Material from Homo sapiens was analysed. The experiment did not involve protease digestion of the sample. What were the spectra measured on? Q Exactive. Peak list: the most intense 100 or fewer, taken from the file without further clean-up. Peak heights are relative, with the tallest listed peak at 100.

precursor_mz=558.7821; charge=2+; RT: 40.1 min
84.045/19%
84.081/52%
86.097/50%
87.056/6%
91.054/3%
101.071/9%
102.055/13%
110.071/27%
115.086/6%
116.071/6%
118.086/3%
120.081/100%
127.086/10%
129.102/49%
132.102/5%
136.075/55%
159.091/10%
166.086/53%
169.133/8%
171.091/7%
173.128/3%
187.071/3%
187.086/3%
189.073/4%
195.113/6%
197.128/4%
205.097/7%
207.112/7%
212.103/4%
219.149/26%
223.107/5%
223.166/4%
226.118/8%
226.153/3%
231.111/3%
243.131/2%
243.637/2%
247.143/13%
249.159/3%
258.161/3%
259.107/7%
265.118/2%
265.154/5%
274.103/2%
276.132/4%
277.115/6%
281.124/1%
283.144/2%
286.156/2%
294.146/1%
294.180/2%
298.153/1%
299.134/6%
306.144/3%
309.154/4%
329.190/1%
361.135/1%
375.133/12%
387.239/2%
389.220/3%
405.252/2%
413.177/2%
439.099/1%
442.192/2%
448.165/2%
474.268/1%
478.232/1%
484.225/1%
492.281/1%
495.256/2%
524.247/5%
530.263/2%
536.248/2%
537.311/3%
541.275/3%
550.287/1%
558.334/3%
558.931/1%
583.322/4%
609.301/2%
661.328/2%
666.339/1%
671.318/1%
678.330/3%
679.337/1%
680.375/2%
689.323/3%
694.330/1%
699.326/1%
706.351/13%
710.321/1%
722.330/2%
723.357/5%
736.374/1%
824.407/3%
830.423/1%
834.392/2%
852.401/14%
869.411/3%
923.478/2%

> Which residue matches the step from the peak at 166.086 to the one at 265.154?
The observed gap, 99.068, agrees with the residue mass of valine (V), 99.068.

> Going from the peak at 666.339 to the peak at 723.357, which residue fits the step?
Delta = 57.018; match: glycine (G) (residue mass 57.021).

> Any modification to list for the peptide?
No, none to report.

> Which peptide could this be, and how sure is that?
KYLSSSGEVF (99%)

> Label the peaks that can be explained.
[(84.045, "imm. E-H2O"), (84.081, "imm. K-NH3"), (86.097, "imm. L/I"), (102.055, "imm. E"), (120.081, "imm. F"), (136.075, "imm. Y"), (166.086, "y1"), (247.143, "y2-H2O"), (265.154, "y2"), (274.103, "int. SGE"), (361.135, "int. SSGE"), (387.239, "b3-H2O"), (405.252, "b3"), (474.268, "b4-H2O"), (492.281, "b4"), (666.339, "b6"), (706.351, "b7-NH3"), (723.357, "b7"), (824.407, "a8"), (834.392, "b8-H2O"), (852.401, "b8")]

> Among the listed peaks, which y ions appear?
y1 and y2.

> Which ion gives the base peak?
m/z 120.081 represents imm. F, namely the immonium ion of phenylalanine.

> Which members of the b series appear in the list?
b3, b4, b6, b7 and b8.

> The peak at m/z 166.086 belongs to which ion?
Identity of m/z 166.086: y1 - the last residue (F), charge 1+.